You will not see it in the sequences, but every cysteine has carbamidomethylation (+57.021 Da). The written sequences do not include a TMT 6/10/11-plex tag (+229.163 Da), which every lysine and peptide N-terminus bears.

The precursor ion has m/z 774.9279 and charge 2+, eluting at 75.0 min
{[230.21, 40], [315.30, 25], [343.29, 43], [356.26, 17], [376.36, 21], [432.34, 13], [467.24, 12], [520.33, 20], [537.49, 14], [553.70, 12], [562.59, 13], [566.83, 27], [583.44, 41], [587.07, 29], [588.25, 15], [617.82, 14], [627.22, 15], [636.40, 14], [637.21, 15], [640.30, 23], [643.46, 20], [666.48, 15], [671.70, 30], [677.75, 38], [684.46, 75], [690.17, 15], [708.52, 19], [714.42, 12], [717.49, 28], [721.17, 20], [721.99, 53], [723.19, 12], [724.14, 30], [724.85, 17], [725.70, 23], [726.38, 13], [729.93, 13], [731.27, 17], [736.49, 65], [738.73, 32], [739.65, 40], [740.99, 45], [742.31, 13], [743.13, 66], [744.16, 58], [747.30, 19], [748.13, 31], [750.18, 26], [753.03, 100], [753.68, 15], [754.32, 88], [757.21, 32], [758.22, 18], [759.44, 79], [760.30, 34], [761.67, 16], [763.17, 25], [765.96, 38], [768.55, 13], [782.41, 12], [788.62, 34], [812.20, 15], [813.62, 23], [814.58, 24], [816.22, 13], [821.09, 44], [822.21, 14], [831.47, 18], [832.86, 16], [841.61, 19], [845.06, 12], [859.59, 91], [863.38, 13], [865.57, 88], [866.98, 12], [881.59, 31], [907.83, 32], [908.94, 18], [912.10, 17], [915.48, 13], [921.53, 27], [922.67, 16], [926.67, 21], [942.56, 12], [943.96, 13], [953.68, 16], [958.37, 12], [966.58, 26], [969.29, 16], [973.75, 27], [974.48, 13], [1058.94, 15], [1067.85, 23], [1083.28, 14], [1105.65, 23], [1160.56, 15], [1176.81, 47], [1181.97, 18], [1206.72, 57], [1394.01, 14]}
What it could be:
* ITYEETPLPTR (confidence 0.99)
Theoretical neutral mass: 1547.8398 Da; Bond coverage: 7 of 10; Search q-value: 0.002; Protein: Bis(monoacylglycero)phosphate synthase CLN5 (Cln5, Q3UMW8); Location: 324-334; Taxon: Mus musculus
Identified fragments: {"b5": 865.57, "y6": 684.46, "b4": 736.49, "y10": 1206.72, "b8": 1176.81, "b1": 343.29, "y5": 583.44, "precursor-H2O 2+": 765.96, "b6": 966.58, "a1": 315.30, "y9": 1105.65, "y7": 813.62, "a4": 708.52, "y3-NH3": 356.26, "y6-H2O": 666.48, "y8": 942.56}

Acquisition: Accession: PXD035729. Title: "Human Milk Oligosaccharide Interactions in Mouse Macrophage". Sample organism: Mus musculus. Sample details: strain: RAW 264.7; material: macrophage cells; extract: streptavidin enrichment of probe-crosslinked proteins. Proteins were subjected to digestion with trypsin. Fragmentation mode: CID. Expect fragment mass errors of up to 0.5 m/z.